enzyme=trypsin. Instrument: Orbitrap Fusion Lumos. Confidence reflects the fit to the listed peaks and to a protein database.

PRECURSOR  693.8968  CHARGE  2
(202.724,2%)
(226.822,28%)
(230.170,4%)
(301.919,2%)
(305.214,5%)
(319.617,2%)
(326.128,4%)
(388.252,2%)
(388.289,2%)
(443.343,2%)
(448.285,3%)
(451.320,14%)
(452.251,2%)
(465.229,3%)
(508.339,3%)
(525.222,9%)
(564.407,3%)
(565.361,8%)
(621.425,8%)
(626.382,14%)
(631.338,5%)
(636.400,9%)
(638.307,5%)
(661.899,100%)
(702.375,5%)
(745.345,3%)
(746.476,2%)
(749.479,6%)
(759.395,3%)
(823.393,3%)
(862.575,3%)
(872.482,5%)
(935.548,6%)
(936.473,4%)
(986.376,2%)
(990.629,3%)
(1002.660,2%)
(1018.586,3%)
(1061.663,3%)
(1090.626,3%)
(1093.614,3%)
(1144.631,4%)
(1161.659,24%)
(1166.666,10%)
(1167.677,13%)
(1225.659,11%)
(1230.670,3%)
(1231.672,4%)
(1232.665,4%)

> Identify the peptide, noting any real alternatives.
MGHAGAIIAGGK(tmtpro) (prob. 0.99)

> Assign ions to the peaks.
y1 +K(tmtpro) at 451.320 | y2 +G at 508.339 | y3 +G at 565.361 | y4 +A at 636.400 | y5 +I at 749.479 | y6 +I at 862.575 | y8 +GA at 990.629 | y9 +A at 1061.663 | b3 +MGH at 326.128 | b6 +AGA at 525.222 | b7 +I at 638.307 | b11 at 936.473 | tag ion at 305.214